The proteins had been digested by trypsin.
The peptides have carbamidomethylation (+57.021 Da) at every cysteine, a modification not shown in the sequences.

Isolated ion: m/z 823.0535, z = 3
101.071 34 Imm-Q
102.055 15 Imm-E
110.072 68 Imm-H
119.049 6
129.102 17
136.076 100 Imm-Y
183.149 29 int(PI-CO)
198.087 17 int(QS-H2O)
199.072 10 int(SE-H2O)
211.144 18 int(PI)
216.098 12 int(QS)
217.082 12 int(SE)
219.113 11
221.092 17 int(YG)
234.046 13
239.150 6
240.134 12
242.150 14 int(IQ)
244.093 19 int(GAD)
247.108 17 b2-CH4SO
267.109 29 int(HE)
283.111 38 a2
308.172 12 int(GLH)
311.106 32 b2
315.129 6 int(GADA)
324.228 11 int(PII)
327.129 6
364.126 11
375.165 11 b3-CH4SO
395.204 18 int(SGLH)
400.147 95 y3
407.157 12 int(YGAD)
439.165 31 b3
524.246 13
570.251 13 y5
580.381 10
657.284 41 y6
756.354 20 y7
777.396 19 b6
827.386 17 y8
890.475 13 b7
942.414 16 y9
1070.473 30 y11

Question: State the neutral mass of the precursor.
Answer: 2466.139 Da. Working: subtract the proton mass 1.00728 from the m/z, then multiply by 3.

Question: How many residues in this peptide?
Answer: Number of residues: 22.

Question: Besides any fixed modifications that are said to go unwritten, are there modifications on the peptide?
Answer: Yes, specifically oxidation on M1.

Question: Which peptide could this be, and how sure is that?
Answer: M(+15.99)YQKPIIQSEYGADAVSGLHED
Confidence: high

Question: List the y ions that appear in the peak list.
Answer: y3, y5, y6, y7, y8, y9 and y11.

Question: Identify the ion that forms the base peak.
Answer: mz=136.076; ion=Imm-Y; description=the immonium ion of tyrosine

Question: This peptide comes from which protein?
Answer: Beta-glucuronidase (Gusb, P06760), residues 527 to 548.

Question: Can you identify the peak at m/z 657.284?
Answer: The peak at m/z 657.284 is y6: the last 6 residues (SGLHED), charge 1+.